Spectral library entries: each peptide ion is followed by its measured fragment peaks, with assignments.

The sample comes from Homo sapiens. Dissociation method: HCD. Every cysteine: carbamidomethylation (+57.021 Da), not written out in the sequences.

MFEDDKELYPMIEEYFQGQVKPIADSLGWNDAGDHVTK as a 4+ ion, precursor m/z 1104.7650
1638.2744;8
1512.6667;7 "b12"
1509.2207;6 "b25++"
1452.6926;6 "y26++"
1399.6256;14
1388.1556;7 "y25++"
1323.6392;12 "y24++"
1312.6226;8 "y12"
1242.1251;16 "y23++"
1199.5415;53 "y11"
1171.4961;100 "b9"
1169.0804;8
1168.5930;7 "y22++"
1160.0702;9 "y22-NH3++"
1142.5199;25 "y10"
1137.2219;7
1101.0154;13 "p-NH3++++ 2nd isotope"
1100.7611;16 "p-NH3++++ isotope"
1100.5132;7 "p-NH3++++"
1082.5278;13 "y29+++"
1040.4520;9
1038.4612;12
1012.0012;7 "y19++"
1008.4321;33 "b8"
962.4824;11 "y18++"
956.4423;56 "y9"
939.4218;9 "y9-NH3"
898.4313;12 "y17++"
895.3535;15 "b7"
893.3849;11
885.8799;8 "b14++"
842.3998;36 "y8"
782.4399;8
766.3072;9 "b6"
764.3387;18
763.3330;17 "PMIEEY internal"
727.3726;49 "y7"
700.3234;12 "y13++"
657.3314;12
656.3361;26 "y6"
638.2145;13 "b5"
635.2805;7
612.3358;8
600.2708;49 "y11++"
571.7645;15 "y10++"
563.2512;7 "y10-NH3++"
484.2891;43 "y4"
471.2267;18 "PMIE internal"
397.2075;12 "PIAD internal"
347.2281;9 "y3"
342.1848;12 "PMI internal"
279.1165;10 "b2"
251.1210;15 "a2"
248.1603;18 "y2"
243.1335;7 "y7+++"
229.1001;15 "PM internal"
201.1059;8 "PM-CO internal"
159.0915;22 "immonium W"
153.1019;7
147.1127;7 "y1"
136.0755;13 "immonium Y"
132.0808;8
129.1022;13 "y1-H2O"
120.0809;9 "immonium F"
ID confidence: very high, 99%

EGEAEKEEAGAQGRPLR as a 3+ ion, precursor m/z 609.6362
1712.3872;1
1403.2665;1
884.3575;2 "b8-H2O"
849.9221;1
826.8976;2 "b16++"
820.9180;4 "y15++"
804.8840;1
757.3609;7
756.4003;13 "y14++"
738.3382;1
720.8777;16 "y13++"
712.3781;3
706.2377;1
656.3579;25 "y12++"
647.8477;1 "y12-NH3++"
603.9664;100 "p-H2O+++ isotope"
603.6324;78 "p-H2O+++"
597.6284;6
592.3102;21 "y11++"
585.6256;1
583.3065;2 "y11-H2O++"
581.3531;2 "y5-NH3"
566.6203;11 "y16+++"
547.9481;4
541.9458;2
541.6098;1
527.7897;10 "y10++"
518.7874;2 "y10-H2O++"
516.1911;1 "b5"
504.6029;9 "y14+++"
498.1832;1 "b5-H2O"
489.0514;3
463.2688;11 "y9++"
437.9097;1
428.2512;2
427.7480;1 "y8++"
418.9936;4
415.0332;5
385.2540;3 "y3"
373.0782;3
369.1392;6 "b4-H2O"
355.0686;58
323.1335;4
316.1121;4 "b3"
299.0608;11
298.1023;7 "b3-H2O"
294.9474;1
285.0085;4
270.1071;1
258.1074;1 "GEA internal"
240.1328;1
239.0941;13
225.0413;3
221.0828;3
201.0860;4 "EA internal"
187.0704;2 "b2"
175.1185;6 "y1"
169.0597;3 "b2-H2O"
167.0548;1
136.0751;5
130.0495;1
129.1019;5
ID confidence: very high, 99%

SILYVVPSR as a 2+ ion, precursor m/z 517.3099
920.5145;3
849.4713;2
833.4930;67 "y7"
720.4079;100 "y6"
557.3442;94 "y5"
544.3231;2
520.3184;5
477.2737;4 "b4"
458.2748;48 "y4"
449.2757;3 "a4"
445.2479;2
441.2494;2 "y4-NH3"
376.2253;7 "LYV internal"
359.2059;31 "y3"
346.1773;2
342.1789;12 "y3-NH3"
341.1949;2 "y3-H2O"
314.2094;29 "b3"
296.1990;3 "b3-H2O"
277.1564;21 "LY internal"
269.1876;4
263.1401;5 "YV internal"
249.1613;26 "LY-CO internal"
239.0962;3
235.1459;3 "YV-CO internal"
201.1247;68 "b2"
185.1300;2
175.1201;7 "y1"
173.1296;86 "a2"
157.1346;2
136.0765;13 "immonium Y"
128.1077;3
ID confidence: very high, 99%